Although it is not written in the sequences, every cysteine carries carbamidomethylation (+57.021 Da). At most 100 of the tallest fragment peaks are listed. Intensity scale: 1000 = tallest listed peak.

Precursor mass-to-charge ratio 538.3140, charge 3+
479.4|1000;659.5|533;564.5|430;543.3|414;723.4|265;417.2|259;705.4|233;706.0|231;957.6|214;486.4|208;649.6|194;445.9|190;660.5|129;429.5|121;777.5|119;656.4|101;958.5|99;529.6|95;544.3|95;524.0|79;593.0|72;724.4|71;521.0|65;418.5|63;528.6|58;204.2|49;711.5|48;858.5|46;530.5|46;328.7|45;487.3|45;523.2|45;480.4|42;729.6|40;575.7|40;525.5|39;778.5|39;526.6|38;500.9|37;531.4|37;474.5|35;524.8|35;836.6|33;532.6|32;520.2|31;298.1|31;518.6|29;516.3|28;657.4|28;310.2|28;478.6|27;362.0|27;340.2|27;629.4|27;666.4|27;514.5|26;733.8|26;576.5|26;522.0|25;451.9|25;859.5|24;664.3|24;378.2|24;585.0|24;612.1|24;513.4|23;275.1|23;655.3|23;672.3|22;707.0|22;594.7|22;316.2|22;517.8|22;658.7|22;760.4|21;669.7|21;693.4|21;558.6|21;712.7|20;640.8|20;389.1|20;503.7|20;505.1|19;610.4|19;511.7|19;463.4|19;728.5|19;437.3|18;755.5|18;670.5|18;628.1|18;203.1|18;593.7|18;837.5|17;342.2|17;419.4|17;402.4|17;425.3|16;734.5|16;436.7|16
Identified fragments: 479.4 = b8++, 564.5 = b10++, 543.3 = y7+, 705.4 = b14++, 957.6 = b8+, 486.4 = y6+, 656.4 = y8+, 958.5 = b8+ isotope, 544.3 = y7+ isotope, 204.2 = y2+, 858.5 = b7+, 328.7 = y8++, 487.3 = y6+ isotope, 657.4 = y8+ isotope, 859.5 = b7+ isotope, 693.4 = b6-H2O+, 755.5 = y9+
Potential peptides: {"(carb)-MKPLVVFVLGGPGAGK": "more likely than not"}

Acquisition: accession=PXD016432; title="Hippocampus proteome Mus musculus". Derived from Mus musculus. enzyme=trypsin. Measured on Orbitrap Fusion ETD (CID). Low-resolution MS/MS; allow 0.5 m/z on fragment masses.